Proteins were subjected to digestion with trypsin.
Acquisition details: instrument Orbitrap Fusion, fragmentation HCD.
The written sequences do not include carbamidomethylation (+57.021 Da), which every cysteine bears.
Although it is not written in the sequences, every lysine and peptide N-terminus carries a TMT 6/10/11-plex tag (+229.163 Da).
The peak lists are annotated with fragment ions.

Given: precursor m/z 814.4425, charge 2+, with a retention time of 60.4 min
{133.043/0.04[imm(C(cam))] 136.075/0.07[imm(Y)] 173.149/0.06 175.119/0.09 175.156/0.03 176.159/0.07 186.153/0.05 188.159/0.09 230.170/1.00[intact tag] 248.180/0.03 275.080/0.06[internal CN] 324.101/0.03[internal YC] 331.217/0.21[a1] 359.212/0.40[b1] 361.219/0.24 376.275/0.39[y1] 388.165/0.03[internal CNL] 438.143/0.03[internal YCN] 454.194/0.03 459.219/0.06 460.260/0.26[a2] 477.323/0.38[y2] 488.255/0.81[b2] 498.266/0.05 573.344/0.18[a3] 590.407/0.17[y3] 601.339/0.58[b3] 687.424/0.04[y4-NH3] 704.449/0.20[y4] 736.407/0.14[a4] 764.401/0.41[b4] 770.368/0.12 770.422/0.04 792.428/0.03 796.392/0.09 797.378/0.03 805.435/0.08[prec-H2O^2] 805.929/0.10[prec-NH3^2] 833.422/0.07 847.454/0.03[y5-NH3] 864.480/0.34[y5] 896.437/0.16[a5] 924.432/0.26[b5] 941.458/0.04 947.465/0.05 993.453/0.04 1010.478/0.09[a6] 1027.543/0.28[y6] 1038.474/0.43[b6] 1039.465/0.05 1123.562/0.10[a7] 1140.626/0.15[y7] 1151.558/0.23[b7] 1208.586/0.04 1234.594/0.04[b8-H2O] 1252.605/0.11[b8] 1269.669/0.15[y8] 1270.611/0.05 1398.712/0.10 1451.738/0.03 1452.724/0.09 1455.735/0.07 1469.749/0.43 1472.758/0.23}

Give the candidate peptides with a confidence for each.
EELYCNLTK
Probability: 99%

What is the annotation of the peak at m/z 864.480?
What appears at m/z 864.480 is y5, namely the last 5 residues (CNLTK), charge 1+.

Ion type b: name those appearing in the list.
b1, b2, b3, b4, b5, b6, b7 and b8.

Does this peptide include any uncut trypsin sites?
Missed cleavages: none.